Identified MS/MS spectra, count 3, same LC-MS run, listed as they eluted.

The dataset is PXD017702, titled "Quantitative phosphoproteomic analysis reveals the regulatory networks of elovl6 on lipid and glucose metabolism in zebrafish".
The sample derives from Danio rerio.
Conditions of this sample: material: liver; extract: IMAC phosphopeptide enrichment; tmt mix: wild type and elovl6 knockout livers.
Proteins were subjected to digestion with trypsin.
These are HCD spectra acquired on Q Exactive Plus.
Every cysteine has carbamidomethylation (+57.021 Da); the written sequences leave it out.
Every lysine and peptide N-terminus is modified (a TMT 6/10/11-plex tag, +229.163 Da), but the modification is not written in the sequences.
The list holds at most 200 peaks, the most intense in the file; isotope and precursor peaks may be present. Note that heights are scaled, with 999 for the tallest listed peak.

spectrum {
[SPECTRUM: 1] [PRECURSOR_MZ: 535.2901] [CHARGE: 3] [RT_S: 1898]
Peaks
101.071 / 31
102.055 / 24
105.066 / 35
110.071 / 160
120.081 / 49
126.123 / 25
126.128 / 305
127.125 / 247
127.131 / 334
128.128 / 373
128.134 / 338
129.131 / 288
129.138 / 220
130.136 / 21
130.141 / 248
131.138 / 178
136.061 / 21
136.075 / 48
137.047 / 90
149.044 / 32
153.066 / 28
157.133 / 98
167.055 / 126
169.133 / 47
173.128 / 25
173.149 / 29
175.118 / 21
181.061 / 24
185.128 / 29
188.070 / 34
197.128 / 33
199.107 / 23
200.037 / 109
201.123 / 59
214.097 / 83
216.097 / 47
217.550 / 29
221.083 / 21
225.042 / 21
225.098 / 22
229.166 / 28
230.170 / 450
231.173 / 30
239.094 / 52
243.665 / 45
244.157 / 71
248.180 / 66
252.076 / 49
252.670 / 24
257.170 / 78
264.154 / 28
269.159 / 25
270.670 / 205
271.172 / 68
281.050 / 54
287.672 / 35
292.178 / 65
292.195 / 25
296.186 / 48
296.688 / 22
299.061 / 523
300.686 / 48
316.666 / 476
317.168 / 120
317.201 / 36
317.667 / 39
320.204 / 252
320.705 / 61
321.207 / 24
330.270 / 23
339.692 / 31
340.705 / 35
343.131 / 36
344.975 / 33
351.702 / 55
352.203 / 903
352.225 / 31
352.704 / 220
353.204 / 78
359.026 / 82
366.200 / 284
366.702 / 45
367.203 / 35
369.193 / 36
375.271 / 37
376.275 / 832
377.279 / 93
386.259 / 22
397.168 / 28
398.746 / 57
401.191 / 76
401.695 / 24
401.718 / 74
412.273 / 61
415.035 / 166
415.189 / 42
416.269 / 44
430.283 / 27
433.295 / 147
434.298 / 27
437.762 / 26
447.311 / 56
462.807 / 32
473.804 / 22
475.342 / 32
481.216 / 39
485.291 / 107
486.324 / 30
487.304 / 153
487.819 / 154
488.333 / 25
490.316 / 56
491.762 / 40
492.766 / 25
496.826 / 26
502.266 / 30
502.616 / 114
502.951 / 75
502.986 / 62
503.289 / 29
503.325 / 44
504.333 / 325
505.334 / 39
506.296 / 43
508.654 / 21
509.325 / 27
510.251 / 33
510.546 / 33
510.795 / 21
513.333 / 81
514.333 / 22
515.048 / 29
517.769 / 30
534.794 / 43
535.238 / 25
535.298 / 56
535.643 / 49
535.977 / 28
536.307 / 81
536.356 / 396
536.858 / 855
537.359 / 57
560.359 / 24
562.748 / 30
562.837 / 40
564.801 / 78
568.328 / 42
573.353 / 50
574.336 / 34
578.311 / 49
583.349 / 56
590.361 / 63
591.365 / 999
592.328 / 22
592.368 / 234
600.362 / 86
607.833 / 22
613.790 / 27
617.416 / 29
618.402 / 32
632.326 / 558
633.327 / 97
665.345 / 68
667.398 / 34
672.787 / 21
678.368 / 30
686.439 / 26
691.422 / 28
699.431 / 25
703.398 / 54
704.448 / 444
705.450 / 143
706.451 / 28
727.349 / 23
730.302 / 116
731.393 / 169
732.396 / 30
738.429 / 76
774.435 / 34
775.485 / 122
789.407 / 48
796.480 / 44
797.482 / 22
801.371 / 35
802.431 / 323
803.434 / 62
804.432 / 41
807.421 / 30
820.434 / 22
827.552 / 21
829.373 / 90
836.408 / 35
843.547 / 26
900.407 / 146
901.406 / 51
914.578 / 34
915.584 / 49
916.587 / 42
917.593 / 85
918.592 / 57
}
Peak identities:
- 376.275: y1 +K
- 504.333: y2 +Q
- 252.670: y2^2
- 591.365: y3 +S
- 296.186: y3^2
- 704.448: y4 +I
- 775.485: y5 +A
- 317.201: b1 +S
- 416.269: b2 +V
- 730.302: b4 +S[+79.9663]M[+15.9949]
- 829.373: b5 +V
- 900.407: b6 +A
- 486.324: y2-H2O
- 487.304: y2-NH3
- 244.157: y2-NH3^2
- 573.353: y3-H2O
- 574.336: y3-NH3
- 287.672: y3-NH3^2
- 686.439: y4-H2O
- 485.291: b3-H3PO4
- 632.326: b4-H3PO4
- 731.393: b5-H3PO4
- 802.431: b6-H3PO4
- 836.408: b6-CH4SO
- 801.371: a5
- 101.071: imm Q
- 230.170: tag ion
- 126.123: reporter ion
- 126.128: reporter ion
- 127.125: reporter ion
- 127.131: reporter ion
- 128.128: reporter ion
- 128.134: reporter ion
- 129.131: reporter ion
- 129.138: reporter ion
- 130.136: reporter ion
- 130.141: reporter ion
- 131.138: reporter ion
- 231.173: tag ion M+1
- 296.688: y3^2 M+1
- 377.279: y1 M+1
- 505.334: y2 M+1
- 592.368: y3 M+1
- 633.327: b4-H3PO4 M+1
- 705.450: y4 M+1
- 706.451: y4 M+2
- 732.396: b5-H3PO4 M+1
- 803.434: b6-H3PO4 M+1
- 804.432: b6-H3PO4 M+2
- 901.406: b6 M+1
First choice: SVS[+79.9663]M[+15.9949]VAISQK
Match probability: 0.99
Could also be: none

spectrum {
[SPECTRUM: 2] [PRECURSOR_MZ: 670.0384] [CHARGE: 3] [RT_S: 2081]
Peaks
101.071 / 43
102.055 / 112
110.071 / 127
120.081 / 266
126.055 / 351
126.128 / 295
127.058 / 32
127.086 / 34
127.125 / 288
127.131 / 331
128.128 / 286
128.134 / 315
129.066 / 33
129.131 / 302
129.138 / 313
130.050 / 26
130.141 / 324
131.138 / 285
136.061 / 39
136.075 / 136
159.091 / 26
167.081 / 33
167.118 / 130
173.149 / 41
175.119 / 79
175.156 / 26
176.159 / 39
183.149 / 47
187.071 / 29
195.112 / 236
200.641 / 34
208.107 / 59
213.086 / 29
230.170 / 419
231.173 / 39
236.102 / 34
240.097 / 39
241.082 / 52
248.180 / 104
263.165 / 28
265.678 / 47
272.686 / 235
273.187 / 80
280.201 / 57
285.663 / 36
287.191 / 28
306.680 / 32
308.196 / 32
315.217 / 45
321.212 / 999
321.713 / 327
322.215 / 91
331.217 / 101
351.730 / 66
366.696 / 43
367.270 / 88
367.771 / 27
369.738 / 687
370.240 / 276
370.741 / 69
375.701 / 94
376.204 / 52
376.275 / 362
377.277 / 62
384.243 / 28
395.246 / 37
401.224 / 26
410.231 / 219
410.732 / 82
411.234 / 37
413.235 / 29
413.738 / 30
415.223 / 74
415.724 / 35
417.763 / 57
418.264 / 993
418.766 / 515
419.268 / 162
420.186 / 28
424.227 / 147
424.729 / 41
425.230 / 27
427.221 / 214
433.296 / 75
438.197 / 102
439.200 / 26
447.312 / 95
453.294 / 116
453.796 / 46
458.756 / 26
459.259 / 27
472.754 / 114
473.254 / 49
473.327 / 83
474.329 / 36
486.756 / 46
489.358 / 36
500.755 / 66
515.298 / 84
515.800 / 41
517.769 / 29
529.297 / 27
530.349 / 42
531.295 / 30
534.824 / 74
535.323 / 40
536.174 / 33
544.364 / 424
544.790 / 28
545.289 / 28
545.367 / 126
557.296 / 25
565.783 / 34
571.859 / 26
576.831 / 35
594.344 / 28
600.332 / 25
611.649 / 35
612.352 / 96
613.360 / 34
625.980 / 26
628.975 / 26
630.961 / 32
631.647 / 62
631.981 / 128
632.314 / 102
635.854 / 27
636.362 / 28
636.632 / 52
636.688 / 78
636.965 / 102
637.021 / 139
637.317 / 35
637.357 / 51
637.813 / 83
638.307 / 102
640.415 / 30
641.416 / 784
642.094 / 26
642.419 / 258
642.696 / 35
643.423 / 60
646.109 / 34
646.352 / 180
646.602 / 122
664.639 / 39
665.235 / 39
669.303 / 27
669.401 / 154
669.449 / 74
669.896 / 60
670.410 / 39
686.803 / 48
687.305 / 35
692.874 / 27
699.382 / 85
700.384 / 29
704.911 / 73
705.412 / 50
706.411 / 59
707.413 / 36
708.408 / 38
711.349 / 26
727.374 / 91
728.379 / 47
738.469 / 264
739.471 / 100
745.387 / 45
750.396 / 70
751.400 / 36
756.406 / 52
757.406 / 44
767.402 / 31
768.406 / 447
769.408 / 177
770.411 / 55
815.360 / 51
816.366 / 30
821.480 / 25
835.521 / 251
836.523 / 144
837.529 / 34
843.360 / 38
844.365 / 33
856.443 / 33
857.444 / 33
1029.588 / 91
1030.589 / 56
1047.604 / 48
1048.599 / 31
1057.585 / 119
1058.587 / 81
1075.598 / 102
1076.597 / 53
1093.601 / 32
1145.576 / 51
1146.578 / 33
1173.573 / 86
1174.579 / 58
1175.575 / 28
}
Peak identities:
- 376.275: y1 +K
- 447.312: y2 +A
- 544.364: y3 +P
- 272.686: y3^2
- 641.416: y4 +P
- 321.212: y4^2
- 738.469: y5 +P
- 369.738: y5^2
- 835.521: y6 +P
- 418.264: y6^2
- 571.859: y9^2 +PPL
- 331.217: b1 +T
- 612.352: b4 +PPS
- 699.382: b5 +S
- 1173.573: b9
- 646.352: y10-H2O^2
- 594.344: b4-H2O
- 768.406: b6-H3PO4
- 1075.598: b9-H3PO4
- 1145.576: a9
- 167.118: PP-CO internal
- 195.112: PP internal
- 308.196: PPL internal
- 536.174: PPSSS[+79.9663] internal
- 230.170: tag ion
- 126.128: reporter ion
- 127.125: reporter ion
- 127.131: reporter ion
- 128.128: reporter ion
- 128.134: reporter ion
- 129.131: reporter ion
- 129.138: reporter ion
- 130.141: reporter ion
- 131.138: reporter ion
- 231.173: tag ion M+1
- 273.187: y3^2 M+1
- 321.713: y4^2 M+1
- 322.215: y4^2 M+2
- 370.240: y5^2 M+1
- 370.741: y5^2 M+2
- 377.277: y1 M+1
- 418.766: y6^2 M+1
- 419.268: y6^2 M+2
- 545.367: y3 M+1
- 613.360: b4 M+1
- 642.419: y4 M+1
- 643.423: y4 M+2
- 700.384: b5 M+1
- 739.471: y5 M+1
- 769.408: b6-H3PO4 M+1
- 770.411: b6-H3PO4 M+2
- 836.523: y6 M+1
- 837.529: y6 M+2
- 1076.597: b9-H3PO4 M+1
- 1146.578: a9 M+1
- 1174.579: b9 M+1
- 1175.575: b9 M+2
First choice: TPPSSS[+79.9663]PPLPPPPAK
Match probability: 0.95
Could also be: none

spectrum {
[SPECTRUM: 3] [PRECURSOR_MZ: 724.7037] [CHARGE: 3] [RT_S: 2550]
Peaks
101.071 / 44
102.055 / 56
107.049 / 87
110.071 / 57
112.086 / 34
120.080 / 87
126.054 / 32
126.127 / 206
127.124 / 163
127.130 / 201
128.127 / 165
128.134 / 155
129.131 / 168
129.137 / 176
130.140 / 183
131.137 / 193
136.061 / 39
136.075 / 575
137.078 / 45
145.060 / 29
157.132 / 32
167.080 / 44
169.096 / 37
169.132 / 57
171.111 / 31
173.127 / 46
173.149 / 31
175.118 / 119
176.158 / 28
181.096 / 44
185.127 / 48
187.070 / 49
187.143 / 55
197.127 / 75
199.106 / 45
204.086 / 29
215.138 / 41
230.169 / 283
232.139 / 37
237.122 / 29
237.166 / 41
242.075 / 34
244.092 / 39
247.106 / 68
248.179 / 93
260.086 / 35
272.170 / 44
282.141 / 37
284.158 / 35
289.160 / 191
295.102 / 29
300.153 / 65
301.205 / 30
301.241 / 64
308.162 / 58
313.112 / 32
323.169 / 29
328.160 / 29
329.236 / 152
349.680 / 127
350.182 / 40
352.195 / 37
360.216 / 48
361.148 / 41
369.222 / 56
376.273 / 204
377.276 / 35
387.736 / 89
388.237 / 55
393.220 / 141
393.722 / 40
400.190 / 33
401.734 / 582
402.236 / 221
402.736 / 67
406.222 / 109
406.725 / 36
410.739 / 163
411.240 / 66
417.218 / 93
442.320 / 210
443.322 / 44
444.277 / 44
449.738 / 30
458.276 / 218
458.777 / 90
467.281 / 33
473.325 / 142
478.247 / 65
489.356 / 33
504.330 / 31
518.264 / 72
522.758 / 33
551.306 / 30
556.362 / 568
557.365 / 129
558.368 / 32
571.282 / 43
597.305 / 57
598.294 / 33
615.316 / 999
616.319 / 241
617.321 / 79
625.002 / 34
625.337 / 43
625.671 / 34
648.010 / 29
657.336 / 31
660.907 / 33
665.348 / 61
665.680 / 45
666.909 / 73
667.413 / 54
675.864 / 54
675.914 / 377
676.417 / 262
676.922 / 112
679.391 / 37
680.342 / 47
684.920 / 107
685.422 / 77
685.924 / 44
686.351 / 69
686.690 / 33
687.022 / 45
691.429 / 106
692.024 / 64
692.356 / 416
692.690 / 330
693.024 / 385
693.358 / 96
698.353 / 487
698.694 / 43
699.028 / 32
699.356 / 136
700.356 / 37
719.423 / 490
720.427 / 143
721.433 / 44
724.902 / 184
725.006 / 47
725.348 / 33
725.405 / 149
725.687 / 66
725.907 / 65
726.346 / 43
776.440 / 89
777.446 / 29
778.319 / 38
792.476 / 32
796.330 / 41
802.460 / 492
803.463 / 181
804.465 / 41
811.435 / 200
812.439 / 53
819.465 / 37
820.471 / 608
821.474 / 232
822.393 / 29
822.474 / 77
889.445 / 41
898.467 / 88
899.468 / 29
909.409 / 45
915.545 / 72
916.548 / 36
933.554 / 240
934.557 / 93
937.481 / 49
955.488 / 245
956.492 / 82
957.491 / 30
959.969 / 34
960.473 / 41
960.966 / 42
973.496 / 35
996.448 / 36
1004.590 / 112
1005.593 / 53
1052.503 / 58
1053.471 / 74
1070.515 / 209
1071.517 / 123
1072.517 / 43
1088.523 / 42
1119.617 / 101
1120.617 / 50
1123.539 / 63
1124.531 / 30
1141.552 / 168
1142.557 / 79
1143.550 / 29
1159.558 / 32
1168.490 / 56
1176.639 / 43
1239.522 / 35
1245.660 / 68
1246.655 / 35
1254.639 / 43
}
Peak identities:
- 175.118: y1 +R
- 232.139: y2 +G
- 289.160: y3 +G
- 417.218: y4 +Q
- 518.264: y5 +T
- 615.316: y6 +P
- 308.162: y6^2
- 796.330: y7 +T[+79.9663]
- 909.409: y8 +L
- 996.448: y9 +S
- 1053.471: y10 +G
- 1168.490: y11 +D
- 1239.522: y12 +A
- 329.236: b1 +V
- 442.320: b2 +I
- 556.362: b3 +N
- 719.423: b4 +Y
- 820.471: b5 +T
- 933.554: b6 +L
- 1004.590: b7 +A
- 1119.617: b8 +D
- 1176.639: b9 +G
- 400.190: y4-NH3
- 597.305: y6-H2O
- 598.294: y6-NH3
- 698.353: y7-H3PO4
- 778.319: y7-H2O
- 349.680: y7-H3PO4^2
- 811.435: y8-H3PO4
- 406.222: y8-H3PO4^2
- 898.467: y9-H3PO4
- 449.738: y9-H3PO4^2
- 955.488: y10-H3PO4
- 478.247: y10-H3PO4^2
- 1070.515: y11-H3PO4
- 1141.552: y12-H3PO4
- 571.282: y12-H3PO4^2
- 1254.639: y13-H3PO4
- 802.460: b5-H2O
- 915.545: b6-H2O
- 1245.660: b10-H2O
- 301.241: a1
- 691.429: a4
- 792.476: a5
- 145.060: GS internal
- 157.132: LA-CO internal
- 171.111: PT-CO internal
- 181.096: PT-H2O internal
- 185.127: LA internal
- 187.070: AD internal
- 187.143: TL-CO internal
- 197.127: TL-H2O internal
- 199.106: PT internal
- 215.138: TL internal
- 242.075: DGS-H2O internal
- 244.092: ADG internal
- 260.086: DGS internal
- 295.102: LT[+79.9663] internal
- 300.153: LAD internal
- 101.071: imm Q
- 112.086: imm R-NH3
- 136.075: imm Y
- 230.169: tag ion
- 126.127: reporter ion
- 127.124: reporter ion
- 127.130: reporter ion
- 128.127: reporter ion
- 128.134: reporter ion
- 129.131: reporter ion
- 129.137: reporter ion
- 130.140: reporter ion
- 131.137: reporter ion
- 137.078: imm Y M+1
- 350.182: y7-H3PO4^2 M+1
- 406.725: y8-H3PO4^2 M+1
- 443.322: b2 M+1
- 557.365: b3 M+1
- 558.368: b3 M+2
- 616.319: y6 M+1
- 617.321: y6 M+2
- 699.356: y7-H3PO4 M+1
- 700.356: y7-H3PO4 M+2
- 720.427: b4 M+1
- 721.433: b4 M+2
- 803.463: b5-H2O M+1
- 804.465: b5-H2O M+2
- 812.439: y8-H3PO4 M+1
- 821.474: b5 M+1
- 822.474: b5 M+2
- 899.468: y9-H3PO4 M+1
- 916.548: b6-H2O M+1
- 934.557: b6 M+1
- 956.492: y10-H3PO4 M+1
- 957.491: y10-H3PO4 M+2
- 1005.593: b7 M+1
- 1071.517: y11-H3PO4 M+1
- 1072.517: y11-H3PO4 M+2
- 1120.617: b8 M+1
- 1142.557: y12-H3PO4 M+1
- 1246.655: b10-H2O M+1
First choice: VINYTLADGSLT[+79.9663]PTQGGR
Match probability: 0.99
Could also be: none